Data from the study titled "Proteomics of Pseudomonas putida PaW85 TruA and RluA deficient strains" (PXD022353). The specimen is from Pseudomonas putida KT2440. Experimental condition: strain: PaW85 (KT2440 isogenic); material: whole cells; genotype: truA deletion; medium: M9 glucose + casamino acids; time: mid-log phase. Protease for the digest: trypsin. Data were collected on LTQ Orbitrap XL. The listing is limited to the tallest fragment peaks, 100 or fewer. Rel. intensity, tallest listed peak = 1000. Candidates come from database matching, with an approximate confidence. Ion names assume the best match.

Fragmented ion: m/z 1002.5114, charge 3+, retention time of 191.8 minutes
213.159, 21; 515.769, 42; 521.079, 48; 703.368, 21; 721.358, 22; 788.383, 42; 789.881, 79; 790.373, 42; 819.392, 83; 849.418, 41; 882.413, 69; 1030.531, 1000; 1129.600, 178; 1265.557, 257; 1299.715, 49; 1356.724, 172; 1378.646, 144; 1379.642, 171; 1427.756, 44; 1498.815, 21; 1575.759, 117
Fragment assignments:
| m/z | ion |
|---|---|
| 213.16 | internal LV |
| 515.77 | y9 2+ |
| 703.37 | y6 |
| 721.36 | b6 |
| 789.88 | b14 2+ |
| 849.42 | b7 |
| 882.41 | b17 2+ |
| 1030.53 | y9 |
| 1129.60 | y10 |
| 1299.72 | y12 |
| 1356.72 | y13 |
| 1379.64 | b12 |
| 1427.76 | y14 |
| 1498.82 | y15 |
Proposed peptide: SRNSYIQQSSDIQAAGGLVPMVIEQSAR (0.90)
PTMs: none | Error: +2.9 ppm | Explained intensity: 73% | Cleavages seen: 11 of 27 | Protein's organism: Pseudomonas putida | Order not shown by the fragments: S1-I6, Q8-I12, P20-V22, I23-R28